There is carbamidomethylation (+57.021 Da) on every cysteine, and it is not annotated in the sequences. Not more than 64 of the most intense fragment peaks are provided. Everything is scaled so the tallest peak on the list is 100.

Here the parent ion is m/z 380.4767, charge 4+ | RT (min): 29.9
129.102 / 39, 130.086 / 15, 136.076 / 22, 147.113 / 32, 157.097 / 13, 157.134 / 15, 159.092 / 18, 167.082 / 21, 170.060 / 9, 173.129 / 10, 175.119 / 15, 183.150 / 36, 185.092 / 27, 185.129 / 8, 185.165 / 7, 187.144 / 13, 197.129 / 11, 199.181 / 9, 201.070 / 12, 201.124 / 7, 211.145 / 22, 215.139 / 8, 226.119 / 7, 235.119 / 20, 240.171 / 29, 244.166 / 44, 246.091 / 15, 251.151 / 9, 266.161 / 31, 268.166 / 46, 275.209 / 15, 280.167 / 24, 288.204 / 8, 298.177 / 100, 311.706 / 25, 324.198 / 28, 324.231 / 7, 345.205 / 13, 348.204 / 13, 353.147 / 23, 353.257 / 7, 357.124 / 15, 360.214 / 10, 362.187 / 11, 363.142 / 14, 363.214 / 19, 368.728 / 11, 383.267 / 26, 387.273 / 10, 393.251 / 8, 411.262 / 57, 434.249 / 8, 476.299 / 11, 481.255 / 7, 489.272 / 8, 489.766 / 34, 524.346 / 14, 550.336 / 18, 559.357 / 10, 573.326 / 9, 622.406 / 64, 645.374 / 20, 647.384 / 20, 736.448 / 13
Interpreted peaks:
m/z 147.113: y1
m/z 275.209: y2
m/z 622.406: y5
m/z 311.706: y5++
m/z 736.448: y6
m/z 368.728: y6++
m/z 434.249: y7++
m/z 185.092: b2
m/z 298.177: b3
m/z 411.262: b4
m/z 524.346: b5
m/z 129.102: y1-H2O
m/z 130.086: y1-NH3
m/z 360.214: y6-NH3++
m/z 489.766: y8-NH3++
m/z 167.082: b2-H2O
m/z 280.167: b3-H2O
m/z 393.251: b4-H2O
m/z 157.097: a2
m/z 383.267: a4
m/z 324.231: int. PLL
m/z 348.204: int. PIH
m/z 476.299: int. PIHK
Peptide call: SPLLLQMNPIHKK (secure, 99%)
Modifications: none; Formula: C69H119N19O17S; Theoretical neutral mass: 1517.8752 Da; Precursor mass error: +1.6 ppm; Cleavages seen: 9 of 12; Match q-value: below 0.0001; Order not fixed by the main ion series: S1-P2, P9-H11

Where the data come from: The sample derives from Arabidopsis thaliana. Experimental condition: material: whole seedlings; time: 11 days old. Digestion enzyme: trypsin. Data were collected with HCD fragmentation on Orbitrap Fusion Lumos.